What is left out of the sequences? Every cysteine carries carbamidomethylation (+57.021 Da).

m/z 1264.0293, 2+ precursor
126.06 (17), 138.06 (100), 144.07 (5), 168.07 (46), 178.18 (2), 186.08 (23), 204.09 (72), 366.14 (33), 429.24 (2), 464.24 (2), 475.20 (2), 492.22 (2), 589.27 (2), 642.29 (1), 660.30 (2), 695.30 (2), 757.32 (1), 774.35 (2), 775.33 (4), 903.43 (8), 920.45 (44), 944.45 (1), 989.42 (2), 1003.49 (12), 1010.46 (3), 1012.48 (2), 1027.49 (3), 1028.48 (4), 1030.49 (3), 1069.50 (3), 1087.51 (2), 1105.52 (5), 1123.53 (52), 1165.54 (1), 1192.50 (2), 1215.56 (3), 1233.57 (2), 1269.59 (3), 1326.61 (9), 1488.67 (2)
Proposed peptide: LSVECAN(HexNAc4Hex4Fuc1)K
Confidence in the match: strong, 90%
Competing matches: none
Modifications: an N-glycan of composition HexNAc4Hex4Fuc1 on N7 | Precursor error: +5.6 ppm | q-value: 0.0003 | Protein's organism: Mus musculus
Peak annotations: 492.22 is y4, 429.24 is b4, 589.27 is b5 +C, 660.30 is b6 +A, 774.35 is b7 +N, 475.20 is y4-NH3, 642.29 is b6-H2O, 757.32 is b7-NH3, 138.06 is HexNAc fragment oxonium, 144.07 is HexNAc fragment oxonium, 168.07 is HexNAc-2H2O oxonium, 186.08 is HexNAc-H2O oxonium, 204.09 is HexNAc oxonium, 366.14 is HexHexNAc oxonium, 920.45 is Y0, 1123.53 is Y1, 1269.59 is Y1+Fuc, 1326.61 is Y2, 1488.67 is Y3

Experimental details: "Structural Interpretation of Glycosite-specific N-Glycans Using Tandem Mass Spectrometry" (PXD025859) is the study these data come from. Sample conditions: organism: Mus musculus; material: brain; treatment: sialidase. Proteolytic enzyme: trypsin. How were the spectra acquired? On Orbitrap Fusion Lumos, using HCD.